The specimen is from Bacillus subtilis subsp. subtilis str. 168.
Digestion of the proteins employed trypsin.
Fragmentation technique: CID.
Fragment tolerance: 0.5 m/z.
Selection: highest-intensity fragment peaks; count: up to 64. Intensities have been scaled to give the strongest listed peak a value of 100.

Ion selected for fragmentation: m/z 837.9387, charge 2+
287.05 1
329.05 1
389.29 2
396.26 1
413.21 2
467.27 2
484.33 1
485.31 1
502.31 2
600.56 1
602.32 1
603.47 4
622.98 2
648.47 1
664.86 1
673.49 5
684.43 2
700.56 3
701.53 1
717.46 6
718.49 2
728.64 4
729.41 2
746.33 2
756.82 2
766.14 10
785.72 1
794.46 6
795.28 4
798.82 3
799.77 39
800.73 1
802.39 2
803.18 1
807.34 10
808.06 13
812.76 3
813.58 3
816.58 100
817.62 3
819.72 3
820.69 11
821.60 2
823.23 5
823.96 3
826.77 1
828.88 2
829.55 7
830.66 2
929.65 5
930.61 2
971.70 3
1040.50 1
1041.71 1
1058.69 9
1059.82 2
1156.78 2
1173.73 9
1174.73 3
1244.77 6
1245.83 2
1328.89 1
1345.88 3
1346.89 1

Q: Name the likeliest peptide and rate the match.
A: (+43.01)-TGQTADEVLNTLNKK - probable, 85%

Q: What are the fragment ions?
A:
  389.29 y_3
  603.47 y_5
  717.46 y_6
  929.65 y_8
  1058.69 y_9
  1173.73 y_10
  1244.77 y_11
  1345.88 y_12
  673.49 y_12(2+)
  766.14 y_14(2+)
  746.33 b_7
  700.56 y_6-NH3
  728.64 y_13-H2O(2+)
  701.53 y_6-NH3 M+1
  718.49 y_6 M+1
  930.61 y_8 M+1
  1059.82 y_9 M+1
  1174.73 y_10 M+1
  1245.83 y_11 M+1
  1346.89 y_12 M+1

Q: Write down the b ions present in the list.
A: b7.